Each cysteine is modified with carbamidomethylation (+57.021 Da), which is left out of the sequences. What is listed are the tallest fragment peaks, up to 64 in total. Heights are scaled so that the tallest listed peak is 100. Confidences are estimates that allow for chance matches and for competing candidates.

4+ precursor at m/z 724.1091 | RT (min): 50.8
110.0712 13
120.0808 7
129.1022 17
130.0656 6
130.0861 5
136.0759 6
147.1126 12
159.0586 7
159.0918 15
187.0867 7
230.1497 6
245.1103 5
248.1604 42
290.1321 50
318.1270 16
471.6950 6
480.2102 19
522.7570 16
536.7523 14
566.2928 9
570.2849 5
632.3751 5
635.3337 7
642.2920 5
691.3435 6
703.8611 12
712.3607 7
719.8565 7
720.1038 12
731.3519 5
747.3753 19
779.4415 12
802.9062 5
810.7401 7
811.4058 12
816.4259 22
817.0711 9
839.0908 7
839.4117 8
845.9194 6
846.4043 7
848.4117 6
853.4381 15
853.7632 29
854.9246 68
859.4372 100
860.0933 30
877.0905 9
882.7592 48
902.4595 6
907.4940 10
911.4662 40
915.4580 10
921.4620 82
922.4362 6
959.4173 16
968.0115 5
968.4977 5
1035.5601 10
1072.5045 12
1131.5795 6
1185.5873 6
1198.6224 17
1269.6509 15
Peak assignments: 147.1126 = y1, 248.1604 = y2, 632.3751 = y5, 779.4415 = y6, 907.4940 = y7, 1035.5601 = y8, 1198.6224 = y9, 1269.6509 = y10, 635.3337 = y10++, 703.8611 = y11++, 747.3753 = y12++, 811.4058 = y13++, 854.9246 = y14++, 570.2849 = y14+++, 911.4662 = y15++, 968.0115 = y16++, 816.4259 = y20+++, 859.4372 = y21+++, 921.4620 = y22+++, 318.1270 = b2, 959.4173 = b7, 480.2102 = b7++, 1072.5045 = b8, 536.7523 = b8++, 1185.5873 = b9, 848.4117 = b14++, 882.7592 = b21+++, 129.1022 = y1-H2O, 130.0861 = y1-NH3, 230.1497 = y2-H2O, 845.9194 = y14-H2O++, 846.4043 = y14-NH3++, 902.4595 = y15-H2O++, 471.6950 = b7-NH3++, 290.1321 = a2, 719.8565 = parent-NH3++++, 110.0712 = immonium H, 120.0808 = immonium F, 136.0759 = immonium Y, 159.0918 = immonium W, 720.1038 = parent-NH3++++ iso1
Peptide call: MWENRQNLLSQSHAYQQFLRDTK (prob. 99%)
Modifications: none | Formula: C126H193N39O38S | Monoisotopic mass: 2892.4089 Da | Error: -0.6 ppm | Explained intensity: 78% | Bond coverage: 17 of 22 | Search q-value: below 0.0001

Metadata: The study covers Homo sapiens and Mus musculus. The study asks what sacsin, the protein lost in the neurodegenerative ataxia ARSACS, does in neurons. Endogenous sacsin was immunoprecipitated from SH-SY5Y cells differentiated into neurons, with SACS knockout cells as the negative control, to find its interactors. Label-free proteomics compared cerebella of 5-month-old Sacs knockout and wild-type mice (3 each, each injected twice). Digestion of the proteins employed trypsin. Fragmentation technique: HCD.